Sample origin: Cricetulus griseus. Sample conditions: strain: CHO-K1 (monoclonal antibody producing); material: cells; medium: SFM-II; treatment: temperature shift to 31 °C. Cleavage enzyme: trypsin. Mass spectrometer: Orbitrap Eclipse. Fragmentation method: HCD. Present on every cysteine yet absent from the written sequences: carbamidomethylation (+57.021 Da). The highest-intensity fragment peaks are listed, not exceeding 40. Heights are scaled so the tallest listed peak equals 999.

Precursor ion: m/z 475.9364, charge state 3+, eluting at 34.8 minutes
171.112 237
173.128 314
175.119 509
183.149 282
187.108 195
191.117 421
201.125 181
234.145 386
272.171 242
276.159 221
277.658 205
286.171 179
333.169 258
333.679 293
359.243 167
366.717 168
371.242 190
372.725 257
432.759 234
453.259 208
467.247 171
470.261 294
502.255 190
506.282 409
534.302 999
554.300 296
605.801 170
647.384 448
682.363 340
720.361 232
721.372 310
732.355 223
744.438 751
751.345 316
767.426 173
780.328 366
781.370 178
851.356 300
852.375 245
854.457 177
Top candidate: GRKPDQPLYVPR
Reliability: 99%
Modifications: none | Formula: C64H104N20O17 | Bond coverage: 7 of 11 | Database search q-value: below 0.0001 | Precursor neutral mass: 1424.787 Da | Residues whose order the peaks leave open: G1-D5
Fragment ions:
y1: 175.119
y2: 272.171
y3: 371.242
y4: 534.302
y5: 647.384
y6: 744.438
y6(2+): 372.725
b5: 554.300
b5(2+): 277.658
b6: 682.363
b6-NH3(2+): 333.169
p-NH3(3+): 470.261